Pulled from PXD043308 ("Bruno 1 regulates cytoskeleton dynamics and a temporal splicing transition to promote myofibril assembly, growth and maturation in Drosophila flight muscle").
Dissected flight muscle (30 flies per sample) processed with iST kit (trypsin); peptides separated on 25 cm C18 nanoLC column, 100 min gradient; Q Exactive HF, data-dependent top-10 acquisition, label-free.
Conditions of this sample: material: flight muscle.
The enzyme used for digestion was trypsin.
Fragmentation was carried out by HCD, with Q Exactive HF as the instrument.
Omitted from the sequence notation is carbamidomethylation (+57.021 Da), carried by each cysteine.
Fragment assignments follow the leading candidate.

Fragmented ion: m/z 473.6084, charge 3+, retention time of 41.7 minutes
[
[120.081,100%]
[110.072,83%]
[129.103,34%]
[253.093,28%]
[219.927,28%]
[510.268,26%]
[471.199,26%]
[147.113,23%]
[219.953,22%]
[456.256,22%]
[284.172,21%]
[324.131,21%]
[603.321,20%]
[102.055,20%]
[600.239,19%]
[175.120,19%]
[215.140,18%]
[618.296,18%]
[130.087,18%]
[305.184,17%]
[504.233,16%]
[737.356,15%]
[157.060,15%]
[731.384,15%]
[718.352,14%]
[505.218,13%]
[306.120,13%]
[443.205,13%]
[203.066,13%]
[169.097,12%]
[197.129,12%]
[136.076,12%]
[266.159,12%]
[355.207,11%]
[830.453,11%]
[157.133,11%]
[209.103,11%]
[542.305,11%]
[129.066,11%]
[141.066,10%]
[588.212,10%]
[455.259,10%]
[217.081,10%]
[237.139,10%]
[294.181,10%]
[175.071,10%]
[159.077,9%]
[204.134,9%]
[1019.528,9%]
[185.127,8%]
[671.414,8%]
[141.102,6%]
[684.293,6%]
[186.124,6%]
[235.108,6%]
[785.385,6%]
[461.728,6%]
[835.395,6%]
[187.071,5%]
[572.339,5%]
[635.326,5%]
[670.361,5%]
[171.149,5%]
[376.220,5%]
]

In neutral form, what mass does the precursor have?
Subtract 1.00728 from the m/z and multiply the result by 3: 1417.803 Da.

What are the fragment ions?
147.113 = y1 +K | 204.134 = y2 +G | 305.184 = y3 +T | 376.220 = y4 +A | 237.139 = y5(2+) +P | 572.339 = y6 +V | 671.414 = y7 +V | 635.326 = b5 | 129.103 = y1-H2O | 130.087 = y1-NH3 | 186.124 = y2-H2O | 455.259 = y5-H2O | 504.233 = b4-H2O | 505.218 = b4-NH3 | 618.296 = b5-NH3 | 731.384 = b6-NH3 | 830.453 = b7-NH3 | 110.072 = imm H

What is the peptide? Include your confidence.
QQQHIIVVPATGK, firm
Likely also present: HDAFETDFTAHK (3+), giving 253.093 = b2 | 284.172 = y2 | 324.131 = b3 | 355.207 = y3 | 456.256 = y4 | 471.199 = b4 | 600.239 = b5 | 603.321 = y5 | 718.352 = y6